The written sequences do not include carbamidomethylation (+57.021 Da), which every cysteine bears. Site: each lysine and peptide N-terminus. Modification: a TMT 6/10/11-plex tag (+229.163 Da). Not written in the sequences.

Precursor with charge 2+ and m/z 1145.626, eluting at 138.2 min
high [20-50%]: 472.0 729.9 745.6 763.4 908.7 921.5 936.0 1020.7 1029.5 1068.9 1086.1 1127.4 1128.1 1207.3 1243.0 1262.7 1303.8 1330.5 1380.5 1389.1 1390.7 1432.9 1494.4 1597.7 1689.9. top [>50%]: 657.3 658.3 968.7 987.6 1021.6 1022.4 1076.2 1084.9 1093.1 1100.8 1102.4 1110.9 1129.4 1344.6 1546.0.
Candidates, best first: {"LEESGLELNSLLEEEK": 0.99}
Elemental formula: C94[13C]8H170N20[15N]2O36
Bond coverage: 6 of 15
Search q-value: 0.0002
Source protein: ADP-ribosylation factor 1 (PAPYR_255, A0ABQ8UV91)
Residues: 99-114
Organism: Paratrimastix pyriformis
Measured neutral mass: 2289.237 Da
Order taken from the database: L1-E3, S4-G5, N9-L12, E13-K16
Matched peaks:
mz,ion
763.4,y4
1303.8,y9
1432.9,y10
1546.0,y11
1689.9,y13
745.6,b5
987.6,b7
1100.8,b8

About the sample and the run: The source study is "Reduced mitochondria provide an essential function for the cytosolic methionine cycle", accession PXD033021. Sample: Paratrimastix pyriformis. Enzymatic digestion was performed using trypsin. Mass spectrometer Orbitrap Fusion, fragmentation CID. The fragment scans are low resolution (about ±0.5 m/z).